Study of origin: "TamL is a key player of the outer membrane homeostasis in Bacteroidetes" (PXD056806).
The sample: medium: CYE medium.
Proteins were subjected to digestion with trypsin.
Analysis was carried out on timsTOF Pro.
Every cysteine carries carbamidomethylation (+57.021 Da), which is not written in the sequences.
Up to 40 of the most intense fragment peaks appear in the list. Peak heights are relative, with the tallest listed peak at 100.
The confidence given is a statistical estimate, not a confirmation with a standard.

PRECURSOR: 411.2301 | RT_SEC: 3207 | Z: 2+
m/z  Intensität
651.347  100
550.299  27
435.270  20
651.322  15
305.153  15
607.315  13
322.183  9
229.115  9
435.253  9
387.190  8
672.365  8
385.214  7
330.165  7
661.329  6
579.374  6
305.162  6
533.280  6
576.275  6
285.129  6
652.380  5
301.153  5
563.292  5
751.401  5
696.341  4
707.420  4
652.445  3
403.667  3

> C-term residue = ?
R (arginine).

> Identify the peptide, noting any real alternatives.
#1 GIDTLFR (prob. 85%)

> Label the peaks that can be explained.
y2-NH3 305.16, y2 322.18, internal IDT 330.17, b4 387.19, y3 435.27, y5 651.35

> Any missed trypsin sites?
None present.

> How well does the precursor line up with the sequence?
From the calculated m/z, 411.2294, an error of +1.6 ppm follows.

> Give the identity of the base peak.
The peak at m/z 651.347 is assigned to y5, which represents the last 5 residues (DTLFR), charge 1+.